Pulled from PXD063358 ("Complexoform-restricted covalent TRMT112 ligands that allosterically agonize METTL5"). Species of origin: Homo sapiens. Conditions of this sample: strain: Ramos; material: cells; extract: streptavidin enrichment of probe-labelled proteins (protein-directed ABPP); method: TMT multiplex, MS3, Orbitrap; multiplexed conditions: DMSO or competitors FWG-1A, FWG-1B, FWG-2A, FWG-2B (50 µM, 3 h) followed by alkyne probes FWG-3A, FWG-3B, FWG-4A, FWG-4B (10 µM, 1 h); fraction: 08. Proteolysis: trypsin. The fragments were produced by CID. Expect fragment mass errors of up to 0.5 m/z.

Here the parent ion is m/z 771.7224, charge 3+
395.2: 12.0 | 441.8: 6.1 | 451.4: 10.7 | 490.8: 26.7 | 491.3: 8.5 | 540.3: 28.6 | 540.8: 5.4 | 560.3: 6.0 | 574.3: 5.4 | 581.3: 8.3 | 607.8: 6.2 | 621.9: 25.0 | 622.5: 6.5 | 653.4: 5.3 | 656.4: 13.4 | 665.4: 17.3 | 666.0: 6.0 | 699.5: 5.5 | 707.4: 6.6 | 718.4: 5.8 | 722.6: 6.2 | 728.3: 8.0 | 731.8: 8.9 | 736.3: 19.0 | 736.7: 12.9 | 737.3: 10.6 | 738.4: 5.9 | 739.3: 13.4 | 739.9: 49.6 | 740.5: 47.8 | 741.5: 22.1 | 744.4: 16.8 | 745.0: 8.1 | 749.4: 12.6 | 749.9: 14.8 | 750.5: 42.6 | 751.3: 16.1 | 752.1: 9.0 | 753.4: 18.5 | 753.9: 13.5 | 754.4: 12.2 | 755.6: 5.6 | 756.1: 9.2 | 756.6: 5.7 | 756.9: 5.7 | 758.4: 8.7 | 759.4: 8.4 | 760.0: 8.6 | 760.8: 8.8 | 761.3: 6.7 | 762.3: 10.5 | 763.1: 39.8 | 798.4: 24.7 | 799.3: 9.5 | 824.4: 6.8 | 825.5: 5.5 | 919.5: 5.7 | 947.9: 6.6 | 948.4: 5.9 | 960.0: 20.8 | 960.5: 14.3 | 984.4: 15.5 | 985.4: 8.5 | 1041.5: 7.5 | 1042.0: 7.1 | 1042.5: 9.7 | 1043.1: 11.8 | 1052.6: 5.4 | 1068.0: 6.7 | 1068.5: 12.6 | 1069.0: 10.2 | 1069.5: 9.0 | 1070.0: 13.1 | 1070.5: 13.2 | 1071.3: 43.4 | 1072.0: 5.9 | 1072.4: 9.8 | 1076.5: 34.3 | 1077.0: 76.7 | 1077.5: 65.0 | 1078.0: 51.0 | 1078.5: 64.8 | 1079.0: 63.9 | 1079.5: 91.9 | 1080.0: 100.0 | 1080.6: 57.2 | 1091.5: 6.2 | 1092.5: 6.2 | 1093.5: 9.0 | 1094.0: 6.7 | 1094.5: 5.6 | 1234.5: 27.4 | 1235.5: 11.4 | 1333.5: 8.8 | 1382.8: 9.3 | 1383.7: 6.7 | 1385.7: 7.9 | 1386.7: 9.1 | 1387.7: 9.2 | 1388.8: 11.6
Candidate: (+304.21)-NK(+304.21)EVYSWGC(+57.02)GEYGR
Probability correct: 0.99
Competing matches: nothing close
Elemental formula: C90[13C]14H155N23[15N]4O30S | Theoretical neutral mass: 2312.1505 Da | Precursor error: -2.2 ppm | Matched intensity: 25% | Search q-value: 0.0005 | Protein: Serine/threonine-protein kinase Nek9 (NEK9, Q8TD19) | Protein's organism: Homo sapiens | Measured neutral mass: 2312.145 Da
Annotation:
* 1079.5 = b4
* 1071.3 = y9
* 540.3 = b4²⁺
* 1234.5 = y10
* 490.8 = b3²⁺
* 621.9 = b5²⁺
* 798.4 = y7
* 960.0 = b11²⁺
* 665.4 = b6²⁺
* 984.4 = y8
* 1070.5 = b13²⁺
* 395.2 = y3
* 1235.5 = y10 M+1
* 799.3 = y7 M+1
* 731.8 = y12²⁺
* 1333.5 = y11
* 758.4 = b7²⁺
* 985.4 = y8 M+1
* 581.3 = y5
* 1041.5 = b12²⁺
* 947.9 = y13²⁺